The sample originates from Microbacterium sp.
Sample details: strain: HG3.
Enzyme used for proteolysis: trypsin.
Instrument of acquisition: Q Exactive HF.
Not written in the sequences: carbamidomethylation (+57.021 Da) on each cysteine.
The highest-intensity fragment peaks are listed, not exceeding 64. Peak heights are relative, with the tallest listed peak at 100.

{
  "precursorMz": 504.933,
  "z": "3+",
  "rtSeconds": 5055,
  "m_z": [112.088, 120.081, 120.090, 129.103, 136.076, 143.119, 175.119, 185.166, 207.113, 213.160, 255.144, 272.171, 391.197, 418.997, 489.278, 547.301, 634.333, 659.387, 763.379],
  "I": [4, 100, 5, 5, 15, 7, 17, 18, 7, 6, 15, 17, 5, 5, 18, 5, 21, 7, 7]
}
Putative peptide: IVAYGVFESFQPR, almost certain
Modified residues: none
Chemical formula: C72H105N17O19
Monoisotopic mass: 1511.7773 Da
Matched intensity: 81%
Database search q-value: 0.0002
Residues whose order the peaks leave open: I1-V2, A3-F7, F10-Q11
What each peak is: 112.088 (immonium R-NH3), 120.081 (immonium F), 136.076 (immonium Y), 175.119 (y(1)), 185.166 (a(2)), 213.160 (b(2)), 255.144 (y(2)-NH3), 272.171 (y(2)), 391.197 (int VAYG), 547.301 (y(4)), 634.333 (y(5)), 763.379 (y(6))